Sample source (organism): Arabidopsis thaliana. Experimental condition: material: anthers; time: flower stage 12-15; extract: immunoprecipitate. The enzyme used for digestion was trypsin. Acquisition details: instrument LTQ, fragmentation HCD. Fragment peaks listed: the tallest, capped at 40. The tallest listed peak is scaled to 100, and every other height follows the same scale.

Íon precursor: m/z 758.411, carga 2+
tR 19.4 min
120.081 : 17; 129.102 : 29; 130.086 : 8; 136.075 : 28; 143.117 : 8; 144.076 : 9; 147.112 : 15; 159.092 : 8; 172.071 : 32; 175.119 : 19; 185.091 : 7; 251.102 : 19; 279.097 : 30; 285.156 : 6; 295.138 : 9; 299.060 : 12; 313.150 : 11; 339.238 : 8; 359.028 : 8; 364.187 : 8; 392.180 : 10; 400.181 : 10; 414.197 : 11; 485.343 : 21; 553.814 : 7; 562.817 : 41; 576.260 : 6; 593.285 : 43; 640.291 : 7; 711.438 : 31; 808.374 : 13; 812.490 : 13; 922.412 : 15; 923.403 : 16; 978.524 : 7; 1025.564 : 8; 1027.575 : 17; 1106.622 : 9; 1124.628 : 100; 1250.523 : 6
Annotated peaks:
y1 +K: 147.112
y4 +PLK: 485.343
y6 +PE: 711.438
y7 +T: 812.490
y9 +SQ: 1027.575
y10 +P: 1124.628
y10(2+): 562.817
b2 +[Formyl]-SY: 279.097
b3 +L: 392.180
b5 +PS: 576.260
y1-H2O: 129.102
y1-NH3: 130.086
y10-H2O: 1106.622
y10-H2O(2+): 553.814
a2: 251.102
a3: 364.187
internal-PS: 185.091
internal-PSQ-H2O: 295.138
internal-PSQ: 313.150
internal-PLK: 339.238
internal-PSQT: 414.197
internal-PSQTPE: 640.291
Y immonium: 136.075
Proposed sequence: [Formyl]-SYLPSQTPEPLKK
Reliability: 75%
Alternatives: S[Formyl]YLPSQTPEPLKK (prob. 10%)
The peaks do not settle the modification site.
Observed mass: 1514.807 Da